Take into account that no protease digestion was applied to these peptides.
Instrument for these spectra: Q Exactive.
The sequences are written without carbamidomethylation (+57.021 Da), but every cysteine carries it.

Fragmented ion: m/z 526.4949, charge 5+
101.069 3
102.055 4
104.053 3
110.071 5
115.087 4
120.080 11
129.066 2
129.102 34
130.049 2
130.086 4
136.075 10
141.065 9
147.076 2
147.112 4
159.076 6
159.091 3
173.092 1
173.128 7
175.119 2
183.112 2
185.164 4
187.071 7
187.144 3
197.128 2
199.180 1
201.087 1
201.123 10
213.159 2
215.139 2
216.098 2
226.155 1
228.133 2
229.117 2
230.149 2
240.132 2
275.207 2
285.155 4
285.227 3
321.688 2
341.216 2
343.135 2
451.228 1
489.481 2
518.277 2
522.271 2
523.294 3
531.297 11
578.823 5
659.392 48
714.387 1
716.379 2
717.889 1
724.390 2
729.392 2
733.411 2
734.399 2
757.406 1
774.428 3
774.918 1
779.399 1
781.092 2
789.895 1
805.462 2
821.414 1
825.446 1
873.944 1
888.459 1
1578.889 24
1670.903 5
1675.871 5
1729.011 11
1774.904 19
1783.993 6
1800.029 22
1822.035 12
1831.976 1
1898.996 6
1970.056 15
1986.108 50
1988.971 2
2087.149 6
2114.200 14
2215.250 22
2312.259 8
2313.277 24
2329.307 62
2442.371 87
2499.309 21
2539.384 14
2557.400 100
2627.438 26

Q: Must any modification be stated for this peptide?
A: No, nothing to report.

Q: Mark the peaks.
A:
y1+ +K 147.112
y5+ 659.392
y15+ 1800.029
y16+ +W 1986.108
y17+ +K 2114.200
y18+ +T 2215.250
y19+ +N 2329.307
y20+ +I 2442.371
y21+ +D 2557.400
b2+ +AD 187.071
b17+ 1970.056
y1-H2O+ 129.102
y1-NH3+ 130.086
y5-NH3++ 321.688
y19-NH3+ 2312.259
y21-H2O+ 2539.384
a2+ 159.076
internal AT 173.092
internal DI-CO 201.123
internal NT 216.098
internal IN 228.133
internal DI 229.117
internal TK 230.149
imm E 102.055
imm W 159.091

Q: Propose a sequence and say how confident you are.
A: ADINTKWAATRWAKKIDARERK (confident)

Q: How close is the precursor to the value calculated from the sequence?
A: By calculation the m/z is 526.4954, which means an error of -1.0 ppm.

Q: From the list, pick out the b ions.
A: b2 and b17.

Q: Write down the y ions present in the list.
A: y1, y5, y15, y16, y17, y18, y19, y20 and y21.